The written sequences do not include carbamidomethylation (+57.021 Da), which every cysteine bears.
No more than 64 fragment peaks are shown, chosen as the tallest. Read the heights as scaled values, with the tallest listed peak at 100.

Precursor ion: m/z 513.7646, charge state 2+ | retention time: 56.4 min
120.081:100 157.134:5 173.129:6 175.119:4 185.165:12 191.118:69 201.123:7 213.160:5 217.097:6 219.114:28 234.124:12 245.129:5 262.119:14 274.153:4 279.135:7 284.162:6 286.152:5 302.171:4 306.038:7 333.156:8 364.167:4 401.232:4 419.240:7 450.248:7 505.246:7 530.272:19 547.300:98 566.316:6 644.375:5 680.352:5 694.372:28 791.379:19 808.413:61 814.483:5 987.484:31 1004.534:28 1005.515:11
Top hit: AFNFPFRQ, probability 0.98
Modified residues: none
Monoisotopic mass: 1025.5083 Da
Bonds covered: 4 of 7
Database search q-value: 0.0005
Precursor neutral mass: 1025.515 Da
Order not fixed by the main ion series: A1-F2, F6-Q8
Marked peaks: 450.248 = y3, 547.300 = y4, 274.153 = y4^2, 694.372 = y5, 808.413 = y6, 219.114 = b2, 333.156 = b3, 286.152 = y2-17, 530.272 = y4-17, 791.379 = y6-17, 191.118 = a2, 505.246 = parent-17^2, 234.124 = int FN-28, 245.129 = int FP, 262.119 = int FN, 401.232 = int PFR, 120.081 = imm(F)

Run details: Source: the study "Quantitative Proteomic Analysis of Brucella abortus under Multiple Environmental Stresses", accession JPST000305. In terms of species, the sample is from Brucella abortus. Digestion was done with trypsin. Analysis was carried out on Q Exactive.